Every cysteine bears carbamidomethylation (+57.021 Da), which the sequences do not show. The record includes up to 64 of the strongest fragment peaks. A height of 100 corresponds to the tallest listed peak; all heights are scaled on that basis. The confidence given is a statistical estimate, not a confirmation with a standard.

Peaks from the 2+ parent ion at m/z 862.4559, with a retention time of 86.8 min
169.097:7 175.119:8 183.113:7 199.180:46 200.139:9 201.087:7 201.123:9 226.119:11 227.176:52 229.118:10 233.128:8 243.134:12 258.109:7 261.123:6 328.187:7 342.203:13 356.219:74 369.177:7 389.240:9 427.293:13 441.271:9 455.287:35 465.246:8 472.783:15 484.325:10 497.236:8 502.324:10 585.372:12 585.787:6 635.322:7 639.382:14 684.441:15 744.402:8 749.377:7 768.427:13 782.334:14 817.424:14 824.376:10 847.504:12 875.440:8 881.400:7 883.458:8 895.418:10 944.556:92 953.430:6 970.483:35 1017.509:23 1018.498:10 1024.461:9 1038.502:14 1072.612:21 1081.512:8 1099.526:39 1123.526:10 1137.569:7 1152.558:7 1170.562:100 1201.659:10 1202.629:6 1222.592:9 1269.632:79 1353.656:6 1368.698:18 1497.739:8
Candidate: LLEVVAESDEHLLEK
Certainty: very high, 99%
PTMs: none
Calculated mass: 1722.9040 Da
Precursor error: -3.9 ppm
Taxon: Mycobacterium tuberculosis
Residues the ladder does not order: L13-K15
Peaks accounted for:
y3 +LEK 389.240
y4 +L 502.324
y5 +H 639.382
y6 +E 768.427
y7 +D 883.458
y8 +S 970.483
y9 +E 1099.526
y10 +A 1170.562
y10++ 585.787
y11 +V 1269.632
y11++ 635.322
y12 +V 1368.698
y13 +E 1497.739
y13++ 749.377
b2 +LL 227.176
b3 +E 356.219
b4 +V 455.287
b11 1222.592
y9-H2O 1081.512
y10-H2O 1152.558
a2 199.180
a4 427.293
int. AE 201.087
int. EV-CO 201.123
int. EV 229.118
int. LE 243.134
int. EVV 328.187
int. LEV 342.203
int. LEVV 441.271
Probable second peptide in the scan: AGIQSEVYMGNLDAVR (2+), giving y1 175.119, y7 744.402, y8 875.440, y9 1038.502, y10 1137.569, y12 1353.656

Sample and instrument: The sample under study is from Mycobacterium tuberculosis H37Rv. The proteins had been digested by trypsin. The peptides were measured on Orbitrap Eclipse.